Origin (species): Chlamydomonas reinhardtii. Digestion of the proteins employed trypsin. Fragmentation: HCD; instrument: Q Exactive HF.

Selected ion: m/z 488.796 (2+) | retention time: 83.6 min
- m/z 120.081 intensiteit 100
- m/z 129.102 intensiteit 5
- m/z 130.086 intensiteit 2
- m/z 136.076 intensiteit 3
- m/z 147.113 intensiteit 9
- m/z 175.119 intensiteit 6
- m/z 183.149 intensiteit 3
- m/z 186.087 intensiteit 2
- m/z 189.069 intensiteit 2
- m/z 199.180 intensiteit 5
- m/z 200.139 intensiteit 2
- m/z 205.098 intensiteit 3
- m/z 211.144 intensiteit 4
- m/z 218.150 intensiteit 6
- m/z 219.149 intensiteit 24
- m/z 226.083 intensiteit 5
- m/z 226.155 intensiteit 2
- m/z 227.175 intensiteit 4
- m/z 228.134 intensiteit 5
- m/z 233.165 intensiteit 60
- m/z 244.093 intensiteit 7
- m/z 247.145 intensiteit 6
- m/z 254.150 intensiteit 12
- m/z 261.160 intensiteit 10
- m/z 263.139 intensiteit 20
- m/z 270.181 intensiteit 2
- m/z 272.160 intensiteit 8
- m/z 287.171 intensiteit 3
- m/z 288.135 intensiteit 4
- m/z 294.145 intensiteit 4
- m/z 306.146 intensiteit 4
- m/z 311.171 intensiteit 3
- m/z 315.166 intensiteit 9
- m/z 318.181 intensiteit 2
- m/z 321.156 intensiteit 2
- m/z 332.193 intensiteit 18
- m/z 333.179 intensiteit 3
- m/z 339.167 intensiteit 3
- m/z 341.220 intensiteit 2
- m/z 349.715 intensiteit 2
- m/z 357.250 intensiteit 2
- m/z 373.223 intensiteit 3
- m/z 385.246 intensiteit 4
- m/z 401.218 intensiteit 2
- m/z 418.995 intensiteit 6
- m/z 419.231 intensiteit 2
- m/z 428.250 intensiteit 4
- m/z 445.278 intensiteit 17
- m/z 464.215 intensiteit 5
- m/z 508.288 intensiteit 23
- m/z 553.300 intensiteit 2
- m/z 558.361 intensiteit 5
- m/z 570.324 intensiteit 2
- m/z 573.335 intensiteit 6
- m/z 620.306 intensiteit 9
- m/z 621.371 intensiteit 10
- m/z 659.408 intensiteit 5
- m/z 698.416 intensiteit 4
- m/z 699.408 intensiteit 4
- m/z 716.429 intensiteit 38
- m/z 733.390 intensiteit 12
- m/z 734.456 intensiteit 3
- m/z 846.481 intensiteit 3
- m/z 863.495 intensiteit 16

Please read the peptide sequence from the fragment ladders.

The neutral mass calculated from the precursor m/z 488.796 and charge 2+ is 975.577 Da.

The y series goes from the C-terminus, and its starting value is water plus a proton (19.018):
y1 147.113: +128.095 = K
y2 218.150: +71.037 = A
y3 332.193: +114.043 = N
y4 445.278: +113.085 = L/I
y5 558.361: +113.083 = L/I
y6 659.408: +101.047 = T
y7 716.429: +57.021 = G
y8 863.495: +147.066 = F
Delta (MH+ - last y): 113.09 = L/I

b series (read from the N-terminus; start 1.007, a proton):
b2 261.160: +260.153 = a gap, perhaps F + L/I
b3 318.181: +57.021 = G
b4 419.231: +101.050 = T

The peptide in the match is IFGTILNAK, at 975.575 Da by calculation. The ladders do not distinguish L from I.

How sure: 0.99
Peak assignments: 147.113 y1; 218.150 y2; 332.193 y3; 445.278 y4; 558.361 y5; 659.408 y6; 716.429 y7; 863.495 y8; 261.160 b2; 318.181 b3; 419.231 b4; 129.102 y1-H2O; 130.086 y1-NH3; 200.139 y2-H2O; 315.166 y3-NH3; 428.250 y4-NH3; 698.416 y7-H2O; 699.408 y7-NH3; 349.715 y7-H2O^2; 401.218 b4-H2O; 233.165 a2; 186.087 internal NA; 199.180 internal IL-CO; 205.098 internal FG; 227.175 internal IL; 228.134 internal LN; 254.150 internal GTI-H2O; 272.160 internal GTI; 288.135 internal FGT-H2O; 306.146 internal FGT; 341.220 internal ILN; 385.246 internal GTIL; 120.081 immonium F